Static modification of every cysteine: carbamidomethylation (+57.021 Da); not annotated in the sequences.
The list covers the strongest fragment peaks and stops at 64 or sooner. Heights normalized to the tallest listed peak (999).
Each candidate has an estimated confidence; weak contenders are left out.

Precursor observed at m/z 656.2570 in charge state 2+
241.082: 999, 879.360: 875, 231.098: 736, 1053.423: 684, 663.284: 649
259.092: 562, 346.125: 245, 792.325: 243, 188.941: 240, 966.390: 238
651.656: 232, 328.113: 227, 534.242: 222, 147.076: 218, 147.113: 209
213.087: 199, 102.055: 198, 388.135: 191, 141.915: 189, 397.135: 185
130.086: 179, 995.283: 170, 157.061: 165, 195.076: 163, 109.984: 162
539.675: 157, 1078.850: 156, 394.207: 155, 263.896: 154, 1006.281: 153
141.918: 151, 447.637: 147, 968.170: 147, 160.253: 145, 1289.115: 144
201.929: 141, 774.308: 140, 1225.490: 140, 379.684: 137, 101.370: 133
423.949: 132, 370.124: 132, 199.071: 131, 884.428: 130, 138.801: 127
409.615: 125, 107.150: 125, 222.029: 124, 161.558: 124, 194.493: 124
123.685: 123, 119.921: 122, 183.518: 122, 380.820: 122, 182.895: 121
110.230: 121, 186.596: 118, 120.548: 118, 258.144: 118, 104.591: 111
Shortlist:
- EESSSEEEEEK [99%]
Chemical formula: C50H78N12O29
Matched intensity: 51%
Backbone bonds with an ion: 7 of 10
Order taken from the database: none
Marked peaks:
241.082: 999 b2-H2O, 879.360: 875 y7, 231.098: 736 a2, 1053.423: 684 y9, 663.284: 649 y5
259.092: 562 b2, 346.125: 245 b3, 792.325: 243 y6, 188.941: 240 unassigned, 966.390: 238 y8
651.656: 232 unassigned, 328.113: 227 b3-H2O, 534.242: 222 y4, 147.076: 218 unassigned, 147.113: 209 y1
213.087: 199 unassigned, 102.055: 198 a1, 388.135: 191 int EEE, 141.915: 189 unassigned, 397.135: 185 unassigned
130.086: 179 y1-NH3, 995.283: 170 unassigned, 157.061: 165 unassigned, 195.076: 163 unassigned, 109.984: 162 unassigned
539.675: 157 unassigned, 1078.850: 156 unassigned, 394.207: 155 unassigned, 263.896: 154 unassigned, 1006.281: 153 unassigned
141.918: 151 unassigned, 447.637: 147 unassigned, 968.170: 147 unassigned, 160.253: 145 unassigned, 1289.115: 144 unassigned
201.929: 141 unassigned, 774.308: 140 unassigned, 1225.490: 140 unassigned, 379.684: 137 unassigned, 101.370: 133 unassigned
423.949: 132 unassigned, 370.124: 132 int EEE-H2O, 199.071: 131 unassigned, 884.428: 130 unassigned, 138.801: 127 unassigned
409.615: 125 unassigned, 107.150: 125 unassigned, 222.029: 124 unassigned, 161.558: 124 unassigned, 194.493: 124 unassigned
123.685: 123 unassigned, 119.921: 122 unassigned, 183.518: 122 unassigned, 380.820: 122 unassigned, 182.895: 121 unassigned
110.230: 121 unassigned, 186.596: 118 unassigned, 120.548: 118 unassigned, 258.144: 118 y2-H2O, 104.591: 111 unassigned

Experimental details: Species: Homo sapiens. Sample conditions: material: T lymphocyte nuclei; extract: TiO2 phosphopeptide enrichment; silac mix: resting vs IL-2 stimulated 5 min. Digestion enzyme: trypsin. MS/MS fragmentation: HCD.